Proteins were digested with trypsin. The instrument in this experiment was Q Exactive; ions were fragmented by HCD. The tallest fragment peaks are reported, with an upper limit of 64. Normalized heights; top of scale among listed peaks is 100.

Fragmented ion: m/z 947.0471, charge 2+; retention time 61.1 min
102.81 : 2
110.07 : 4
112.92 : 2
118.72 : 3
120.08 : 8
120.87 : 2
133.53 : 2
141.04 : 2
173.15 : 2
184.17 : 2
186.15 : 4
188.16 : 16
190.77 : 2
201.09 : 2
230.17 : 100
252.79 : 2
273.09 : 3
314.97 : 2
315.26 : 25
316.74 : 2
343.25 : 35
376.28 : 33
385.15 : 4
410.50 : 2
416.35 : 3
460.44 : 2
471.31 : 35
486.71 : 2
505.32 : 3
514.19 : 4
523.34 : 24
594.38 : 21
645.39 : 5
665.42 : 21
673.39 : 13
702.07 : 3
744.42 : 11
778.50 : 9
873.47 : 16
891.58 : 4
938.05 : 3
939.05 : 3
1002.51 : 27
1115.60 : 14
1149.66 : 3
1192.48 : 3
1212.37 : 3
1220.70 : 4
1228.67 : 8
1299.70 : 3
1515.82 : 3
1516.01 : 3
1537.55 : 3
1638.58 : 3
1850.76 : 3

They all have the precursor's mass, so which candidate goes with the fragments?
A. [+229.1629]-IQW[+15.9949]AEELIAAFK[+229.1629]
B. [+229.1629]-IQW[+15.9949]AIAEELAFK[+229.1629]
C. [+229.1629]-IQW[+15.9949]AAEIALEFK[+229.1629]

Option A. Matching b and y ions: 17 for A, 10 for B and 8 for C.

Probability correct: 90%
Explained peaks:
120.08 imm(F)
201.09 int AE
230.17 cleaved tag
315.26 a(1)
343.25 b(1)
376.28 y(1)
471.31 b(2)
523.34 y(2)
594.38 y(3)
645.39 a(3)
665.42 y(4)
673.39 b(3)
744.42 b(4)
778.50 y(5)
873.47 b(5)
891.58 y(6)
938.05 parent-H2O++
1002.51 b(6)
1115.60 b(7)
1149.66 y(8)
1220.70 y(9)
1228.67 b(8)
1299.70 b(9)